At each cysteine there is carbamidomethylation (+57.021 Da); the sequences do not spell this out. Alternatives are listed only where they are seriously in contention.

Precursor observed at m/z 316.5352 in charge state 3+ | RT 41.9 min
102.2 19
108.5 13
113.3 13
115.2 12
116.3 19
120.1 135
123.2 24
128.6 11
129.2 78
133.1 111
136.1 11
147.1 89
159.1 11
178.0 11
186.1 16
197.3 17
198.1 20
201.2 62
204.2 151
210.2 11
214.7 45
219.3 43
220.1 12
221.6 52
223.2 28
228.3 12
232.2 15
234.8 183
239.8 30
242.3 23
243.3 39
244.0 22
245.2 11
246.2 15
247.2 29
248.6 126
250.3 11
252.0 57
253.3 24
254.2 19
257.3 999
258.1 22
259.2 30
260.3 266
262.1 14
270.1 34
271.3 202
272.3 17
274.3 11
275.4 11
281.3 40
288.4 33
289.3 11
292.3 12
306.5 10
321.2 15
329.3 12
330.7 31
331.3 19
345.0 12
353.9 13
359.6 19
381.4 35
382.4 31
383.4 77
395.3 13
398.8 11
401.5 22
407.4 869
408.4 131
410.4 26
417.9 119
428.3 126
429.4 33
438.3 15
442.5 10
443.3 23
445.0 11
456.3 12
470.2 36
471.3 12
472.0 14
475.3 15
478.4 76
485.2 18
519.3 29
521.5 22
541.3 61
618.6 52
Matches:
1) LKDLAFLK [70%]
Observed mass: 946.584 Da
Fragment assignments:
120.1 → Imm-F
147.1 → y1
204.2 → y3^2
239.8 → y4^2
243.3 → y2-NH3
260.3 → y2
271.3 → b5^2
407.4 → y3
408.4 → y3 13C
417.9 → y7^2
478.4 → y4
541.3 → b5

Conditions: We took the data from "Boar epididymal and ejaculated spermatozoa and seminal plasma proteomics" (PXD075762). Species of origin: Sus scrofa domesticus. Recorded for this sample: strain: Pietrain; material: ejaculated spermatozoa; health: mature fertile; fraction: gel band 19; extract: SDS extraction, SDS-PAGE in-gel tryptic digest. The sample was digested using trypsin. Instrument: LTQ Orbitrap Velos; fragmentation: CID. Fragment masses are of low resolution, good to about 0.5 m/z.